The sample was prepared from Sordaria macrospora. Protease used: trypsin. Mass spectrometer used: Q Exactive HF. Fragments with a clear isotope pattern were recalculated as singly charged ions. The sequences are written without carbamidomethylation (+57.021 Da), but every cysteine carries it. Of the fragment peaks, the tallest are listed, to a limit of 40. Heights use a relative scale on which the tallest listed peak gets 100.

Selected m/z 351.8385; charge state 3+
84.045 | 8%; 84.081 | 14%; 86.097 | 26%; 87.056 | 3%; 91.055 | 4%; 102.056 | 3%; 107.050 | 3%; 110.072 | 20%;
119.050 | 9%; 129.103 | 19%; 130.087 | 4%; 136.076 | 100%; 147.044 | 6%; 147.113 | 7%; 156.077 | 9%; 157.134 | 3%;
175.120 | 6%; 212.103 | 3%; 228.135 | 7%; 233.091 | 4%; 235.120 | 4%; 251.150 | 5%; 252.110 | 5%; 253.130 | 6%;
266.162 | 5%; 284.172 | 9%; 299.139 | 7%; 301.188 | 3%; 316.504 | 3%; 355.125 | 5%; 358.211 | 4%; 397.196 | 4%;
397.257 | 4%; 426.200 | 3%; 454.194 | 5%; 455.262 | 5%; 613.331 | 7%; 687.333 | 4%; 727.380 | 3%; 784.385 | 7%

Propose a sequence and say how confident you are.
{"YYNSEIHK": "confident, 99%"}

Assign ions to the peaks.
immonium Y at 136.076, immonium L/I at 86.097, immonium H at 110.072, y1-H2O at 129.103, immonium K-NH3 at 84.081, y2 at 284.172, immonium E-H2O at 84.045, y5 at 613.331, y1 at 147.113, a2 at 299.139, y2-H2O at 266.162, int. IH at 251.150, y1-NH3 at 130.087, y3 at 397.257, y6 at 727.380, immonium N at 87.056, immonium E at 102.056

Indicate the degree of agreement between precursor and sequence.
Referenced to the computed m/z of 351.8382, the error is +0.9 ppm.

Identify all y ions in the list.
y1, y2, y3, y5 and y6.

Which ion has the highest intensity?
m/z 136.076 is identified as immonium Y, representing the immonium ion of tyrosine.